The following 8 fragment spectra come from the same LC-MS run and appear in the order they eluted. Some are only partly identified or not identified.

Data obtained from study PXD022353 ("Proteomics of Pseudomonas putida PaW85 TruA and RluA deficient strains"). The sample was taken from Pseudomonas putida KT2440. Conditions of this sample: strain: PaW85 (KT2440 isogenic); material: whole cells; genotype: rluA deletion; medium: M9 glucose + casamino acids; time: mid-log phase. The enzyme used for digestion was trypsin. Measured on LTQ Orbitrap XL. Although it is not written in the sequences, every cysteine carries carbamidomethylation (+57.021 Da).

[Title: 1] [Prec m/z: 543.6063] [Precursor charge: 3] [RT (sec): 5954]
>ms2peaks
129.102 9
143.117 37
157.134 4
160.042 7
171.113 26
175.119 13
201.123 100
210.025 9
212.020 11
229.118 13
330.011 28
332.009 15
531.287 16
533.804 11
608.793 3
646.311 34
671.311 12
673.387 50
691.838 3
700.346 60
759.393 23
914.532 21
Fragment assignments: 175.119: y1, 531.287: y4, 646.311: y5, 759.393: y6, 700.346: y12^2+, 229.118: b2, 671.311: b6, 691.838: y12-NH3^2+, 201.123: a2, 143.117: int(LG-CO), 171.113: int(LG)
Candidate: DLGDRNPTLDEINR isolated at M+1
Estimated probability: 0.75
Lower-ranked matches: DLGDRNPTLDELNR isolated at M+1 [0.15]

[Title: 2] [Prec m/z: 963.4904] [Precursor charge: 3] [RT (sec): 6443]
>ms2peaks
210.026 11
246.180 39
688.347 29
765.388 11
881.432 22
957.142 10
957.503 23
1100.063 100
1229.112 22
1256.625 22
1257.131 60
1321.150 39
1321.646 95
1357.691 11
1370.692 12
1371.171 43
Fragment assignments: 246.180: y2, 688.347: y6, 765.388: y13^2+, 1357.691: b11, 1100.063: b18^2+, 1256.625: b21^2+, 1321.150: b22^2+, 1370.692: b23^2+, 957.142: precursor-NH3^3+, 1257.131: b21^2+ 13C, 1321.646: b22^2+ 13C
Candidate: HHRPPYLVEVEYPRQPAEPTDEVK isolated at M+2
Estimated probability: 0.60
Lower-ranked matches: something else [0.40]

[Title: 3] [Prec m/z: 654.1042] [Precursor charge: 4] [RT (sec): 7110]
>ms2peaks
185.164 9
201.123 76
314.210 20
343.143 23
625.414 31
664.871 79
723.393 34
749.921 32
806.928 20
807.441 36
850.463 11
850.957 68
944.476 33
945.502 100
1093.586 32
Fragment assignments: 664.871: y11^2+, 749.921: y13^2+, 850.463: y15^2+, 723.393: y20^3+, 201.123: b2, 314.210: b3, 343.143: int(MPN), 850.957: y15^2+ 13C
Candidate: TVIMPNGSLSNGIITNTNRQPTRK isolated at M+1
Estimated probability: 0.45
Lower-ranked matches: TVIMPNGSLSN(+0.98)GIITNTNRQPTRK [0.40]; something else [0.15]
Protein match: Small-conductance mechanosensitive channel (PP_1353, Q88N63)

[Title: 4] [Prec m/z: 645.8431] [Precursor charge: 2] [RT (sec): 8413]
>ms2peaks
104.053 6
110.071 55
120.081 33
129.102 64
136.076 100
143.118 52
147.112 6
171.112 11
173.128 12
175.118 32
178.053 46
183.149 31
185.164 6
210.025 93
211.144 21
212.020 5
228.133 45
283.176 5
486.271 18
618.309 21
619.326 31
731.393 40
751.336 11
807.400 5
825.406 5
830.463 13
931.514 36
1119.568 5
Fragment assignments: 147.112: y1, 618.309: y6, 731.393: y7, 830.463: y8, 931.514: y9, 1119.568: y11, 171.112: b2, 228.133: b3, 129.102: y1-H2O, 143.118: a2, 104.053: immonium M
Candidate: GLGMTVIVEADGK isolated at M+1
Estimated probability: 0.98
Monoisotopic mass: 1288.6697 Da
Protein match: Arabinose 5-phosphate isomerase (kdsD, Q88P95)
Residues whose order the peaks leave open: G1-L2, V8-G12

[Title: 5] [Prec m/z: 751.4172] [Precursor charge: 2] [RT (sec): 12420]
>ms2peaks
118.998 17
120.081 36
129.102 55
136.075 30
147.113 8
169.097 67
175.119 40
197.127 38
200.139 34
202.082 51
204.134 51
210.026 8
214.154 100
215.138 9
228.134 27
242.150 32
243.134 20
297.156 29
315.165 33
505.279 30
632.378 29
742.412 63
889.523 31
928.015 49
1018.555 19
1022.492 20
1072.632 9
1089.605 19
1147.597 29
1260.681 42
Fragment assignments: 147.113: y1, 204.134: y2, 505.279: y5, 889.523: y9, 1018.555: y10, 1147.597: y11, 1260.681: y12, 242.150: b2, 129.102: y1-H2O, 214.154: a2, 742.412: precursor-H2O^2+
Candidate: QILEQ(+0.98)TGLLGMIGK
Estimated probability: 0.99
Monoisotopic mass: 1500.8222 Da
Error: -1.5 ppm
Protein match: Fumarate hydratase class I (PP_0897, Q88PF3)
Residues whose order the peaks leave open: Q1-I2, T6-L9, G10-I12

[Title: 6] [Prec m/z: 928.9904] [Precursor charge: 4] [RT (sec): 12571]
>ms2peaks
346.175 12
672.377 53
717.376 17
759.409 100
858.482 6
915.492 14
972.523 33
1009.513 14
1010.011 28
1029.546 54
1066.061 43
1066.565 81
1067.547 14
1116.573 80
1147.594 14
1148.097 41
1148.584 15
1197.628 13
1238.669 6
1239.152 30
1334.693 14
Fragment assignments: 672.377: y7, 759.409: y8, 858.482: y9, 915.492: y10, 972.523: y11, 1029.546: y12, 1116.573: y13, 346.175: b3, 1148.584: b19^2+, 1197.628: y14-H2O, 1147.594: y23-H2O^2+, 1148.097: y23-NH3^2+
Candidate: M(+15.99)VVRQPLELTESTEKFDIYVTVSGGGVSGQAGAIR isolated at M+2
Estimated probability: 0.90
Monoisotopic mass: 3709.8985 Da
Protein match: Small ribosomal subunit protein uS9 (rpsI, A0A2S3WWQ1)
Residues whose order the peaks leave open: M1-V3, R4-Y19, V20-V22, G29-R35

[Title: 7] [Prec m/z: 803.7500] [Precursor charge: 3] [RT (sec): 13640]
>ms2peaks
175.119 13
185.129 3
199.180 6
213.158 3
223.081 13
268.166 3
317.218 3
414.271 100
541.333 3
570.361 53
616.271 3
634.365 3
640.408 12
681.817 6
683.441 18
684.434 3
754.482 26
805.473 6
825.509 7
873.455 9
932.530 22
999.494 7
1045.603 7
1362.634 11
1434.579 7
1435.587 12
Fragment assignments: 175.119: y1, 634.365: y5, 932.530: y8, 1045.603: y9, 1362.634: b12, 681.817: b12^2+
Candidate: ETTNNRMELMAAIQGLMSLKR isolated at M+2
Estimated probability: 0.45
Lower-ranked matches: ETTNNRMELMAAIQGLM(+15.99)ALKR isolated at M+2 [0.15]; something else [0.40]

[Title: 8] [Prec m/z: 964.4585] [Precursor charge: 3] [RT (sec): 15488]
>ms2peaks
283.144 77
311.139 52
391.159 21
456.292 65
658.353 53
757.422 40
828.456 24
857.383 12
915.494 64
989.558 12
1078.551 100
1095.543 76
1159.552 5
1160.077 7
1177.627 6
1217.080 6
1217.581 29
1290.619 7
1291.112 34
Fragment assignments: 456.292: y4, 658.353: y6, 757.422: y7, 828.456: y8, 915.494: y9, 1078.551: y10, 1177.627: y11, 1095.543: y19^2+, 1217.080: y21^2+, 1290.619: y22^2+, 311.139: b2, 857.383: b13^2+, 283.144: a2, 391.159: int(FDQ), 1217.581: y21^2+ 13C, 1291.112: y22^2+ 13C
Candidate: FYFDQPDNRLWCAVYSAVSDAPLR isolated at M+1
Estimated probability: 0.85
Lower-ranked matches: FYFDQ(+0.98)PDNRLWCAVYSAVSDAPLR [0.05]
Monoisotopic mass: 2889.3544 Da
Protein match: Enzyme (PP_0565, Q88QC9)
Residues whose order the peaks leave open: F1-Y2, D4-Q5, P6-A13, S19-D20, A21-R24